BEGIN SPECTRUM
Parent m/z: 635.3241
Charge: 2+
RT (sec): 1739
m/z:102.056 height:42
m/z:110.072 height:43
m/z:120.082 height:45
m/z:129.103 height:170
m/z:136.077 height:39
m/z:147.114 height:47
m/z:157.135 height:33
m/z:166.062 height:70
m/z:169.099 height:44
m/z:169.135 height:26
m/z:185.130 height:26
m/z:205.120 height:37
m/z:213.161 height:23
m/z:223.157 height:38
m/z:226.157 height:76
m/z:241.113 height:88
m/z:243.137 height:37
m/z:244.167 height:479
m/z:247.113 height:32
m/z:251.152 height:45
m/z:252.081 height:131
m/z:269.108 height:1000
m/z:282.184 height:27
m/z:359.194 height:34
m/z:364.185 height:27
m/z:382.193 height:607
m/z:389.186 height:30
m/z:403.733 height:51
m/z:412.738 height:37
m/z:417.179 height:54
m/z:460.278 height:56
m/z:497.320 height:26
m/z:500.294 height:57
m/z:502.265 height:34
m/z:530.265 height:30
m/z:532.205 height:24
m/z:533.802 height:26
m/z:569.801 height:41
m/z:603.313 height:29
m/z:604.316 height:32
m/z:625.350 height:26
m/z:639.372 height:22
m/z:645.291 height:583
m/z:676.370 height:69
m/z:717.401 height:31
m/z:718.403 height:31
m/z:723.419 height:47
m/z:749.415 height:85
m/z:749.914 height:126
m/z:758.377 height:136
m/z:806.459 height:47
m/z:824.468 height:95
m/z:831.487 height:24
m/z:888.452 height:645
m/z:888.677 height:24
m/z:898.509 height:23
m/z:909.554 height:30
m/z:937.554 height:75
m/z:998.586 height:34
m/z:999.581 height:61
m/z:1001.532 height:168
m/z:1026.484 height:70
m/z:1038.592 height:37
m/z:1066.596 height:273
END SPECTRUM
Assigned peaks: {"269.108": "b(2)+", "888.452": "y(8)+", "382.193": "b(3)+", "645.291": "int. PDGFLD", "244.167": "y(2)+", "129.103": "y(1)-H2O+", "1001.532": "y(9)+", "241.113": "a(2)+", "226.157": "y(2)-H2O+", "1026.484": "b(9)+", "676.370": "y(6)+", "417.179": "int. PDGF", "147.114": "y(1)+", "120.082": "imm F", "251.152": "int. HI", "110.072": "imm H", "569.801": "y(10)++", "223.157": "int. HI-CO", "359.194": "y(3)+", "530.265": "int. PDGFL", "364.185": "b(3)-H2O+"}
Top hit: MHIPDGFLDPK
Confidence in the match: high, 99%
Other possibilities: nothing close
Modifications: none
Molecular formula: C58H88N14O16S
Error: +8.9 ppm
Explained intensity: 66%
Bond coverage: 7 of 10
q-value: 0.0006
Stretches of unproven order: P4-D5, G6-L8

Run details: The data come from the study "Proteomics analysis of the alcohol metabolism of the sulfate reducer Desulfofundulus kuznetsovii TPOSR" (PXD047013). The sample comes from Desulfofundulus sp. TPOSR. The sample: strain: TPOSR (DSM 110707); genome: GCF_011393055.1; material: cells; treatment: methanol (20 mM) as electron donor; time: mid-exponential phase. Proteins were cut into peptides with trypsin. MS2 spectra: HCD, acquired on Orbitrap Exploris 480.